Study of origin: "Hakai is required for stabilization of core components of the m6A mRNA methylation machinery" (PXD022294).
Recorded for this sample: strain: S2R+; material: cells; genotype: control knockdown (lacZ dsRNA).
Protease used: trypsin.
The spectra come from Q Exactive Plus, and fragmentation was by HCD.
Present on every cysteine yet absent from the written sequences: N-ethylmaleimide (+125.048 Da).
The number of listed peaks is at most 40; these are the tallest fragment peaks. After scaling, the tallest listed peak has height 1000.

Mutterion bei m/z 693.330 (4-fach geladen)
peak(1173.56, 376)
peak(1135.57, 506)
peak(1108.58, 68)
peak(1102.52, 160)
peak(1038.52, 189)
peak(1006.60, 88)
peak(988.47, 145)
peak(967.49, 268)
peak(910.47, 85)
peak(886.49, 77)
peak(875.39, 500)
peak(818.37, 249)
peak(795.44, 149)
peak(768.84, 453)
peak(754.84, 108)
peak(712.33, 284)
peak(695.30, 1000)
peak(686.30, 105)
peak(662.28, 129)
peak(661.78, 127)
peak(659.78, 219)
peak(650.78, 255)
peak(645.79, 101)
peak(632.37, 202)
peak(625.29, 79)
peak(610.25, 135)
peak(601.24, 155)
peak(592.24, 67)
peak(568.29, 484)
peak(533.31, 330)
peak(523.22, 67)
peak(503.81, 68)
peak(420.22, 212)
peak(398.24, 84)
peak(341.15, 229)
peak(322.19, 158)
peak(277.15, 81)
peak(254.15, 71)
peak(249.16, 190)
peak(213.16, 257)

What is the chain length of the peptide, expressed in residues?
Residue count: 26.

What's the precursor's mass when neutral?
(m/z − 1.00728) × 4 = 2769.291 Da.

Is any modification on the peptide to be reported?
Yes, the following: oxidation on M2.

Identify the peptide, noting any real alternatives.
  TM(ox)HGHDHNVSSVAFVPAGDYVLSASR 99%

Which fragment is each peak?
int. PAGD: 341.15
y4: 420.22
b9++: 523.22
y5: 533.31
y11++: 568.29
b11-H2O++: 601.24
b11++: 610.25
y6: 632.37
b12-H2O++: 650.78
b12++: 659.78
b13-H2O++: 686.30
b13++: 695.30
b14++: 768.84
y7: 795.44
b15++: 818.37
y8: 910.47
y9: 967.49
y10: 1038.52
y11: 1135.57
Further peaks fit a co-eluting peptide: LVANLYSTSDFR, 2+, precursor 693.36. Ions: b2 213.16, y2 322.19, b4 398.24, y5 625.29, y6 712.33, y7 875.39, y8 988.47, y9 1102.52, y10 1173.56